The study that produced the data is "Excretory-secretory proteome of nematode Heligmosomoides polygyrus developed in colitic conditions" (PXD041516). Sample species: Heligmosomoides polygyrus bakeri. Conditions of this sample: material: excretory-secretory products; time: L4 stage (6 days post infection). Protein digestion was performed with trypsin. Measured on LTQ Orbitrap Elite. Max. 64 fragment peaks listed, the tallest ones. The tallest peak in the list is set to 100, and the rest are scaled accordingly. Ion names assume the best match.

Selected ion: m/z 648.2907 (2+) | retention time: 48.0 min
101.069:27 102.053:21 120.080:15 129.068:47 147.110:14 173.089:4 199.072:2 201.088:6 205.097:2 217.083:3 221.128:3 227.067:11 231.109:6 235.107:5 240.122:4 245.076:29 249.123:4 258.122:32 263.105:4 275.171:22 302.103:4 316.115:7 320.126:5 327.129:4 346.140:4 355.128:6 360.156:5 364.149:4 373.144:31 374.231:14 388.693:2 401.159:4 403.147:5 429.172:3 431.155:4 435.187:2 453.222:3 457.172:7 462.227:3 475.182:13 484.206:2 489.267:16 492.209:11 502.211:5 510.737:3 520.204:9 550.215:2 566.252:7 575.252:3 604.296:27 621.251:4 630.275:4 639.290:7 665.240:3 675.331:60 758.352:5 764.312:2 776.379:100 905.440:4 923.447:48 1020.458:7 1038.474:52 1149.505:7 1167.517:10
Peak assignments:
ion	m/z
a2	101.069
immonium E	102.053
immonium F	120.080
y1	147.110
int(AE)	201.088
int(EN[Deamidated]-CO)	217.083
int(FT-CO)	221.128
int(EN[Deamidated]-H2O)	227.067
int(N[Deamidated]F-CO)	235.107
int(EN[Deamidated])	245.076
int(FT)	249.123
int(N[Deamidated]F)	263.105
y2	275.171
int(AEN[Deamidated])	316.115
int(N[Deamidated]FT-H2O)	346.140
b4-H2O	355.128
int(N[Deamidated]FT)	364.149
y7^2	388.693
int(TADD)	403.147
int(N[Deamidated]FTA)	435.187
y8-H2O^2	453.222
y8^2	462.227
y4	489.267
a5	492.209
y9-H2O^2	510.737
b5	520.204
y10-H2O^2	575.252
y5	604.296
b6	621.251
prec-H2O^2	639.290
y6	675.331
y7	776.379
y8-H2O	905.440
y8	923.447
y9-H2O	1020.458
y9	1038.474
y10-H2O	1149.505
y10	1167.517
Shortlist:
1. GAEN[Deamidated]FTADDVQK, probability 99%
PTMs: deamidation on N4 | Formula: C54H82N14O23 | Calculated mass: 1294.5677 Da | Explained intensity: 72% | Bonds covered: 9 of 11 | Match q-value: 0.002 | Source protein: GLOBIN domain-containing protein (HPBE_LOCUS208, A0A183F277) | Location: 45-56 | Protein's organism: Heligmosomoides polygyrus | Neutral mass: 1294.567 Da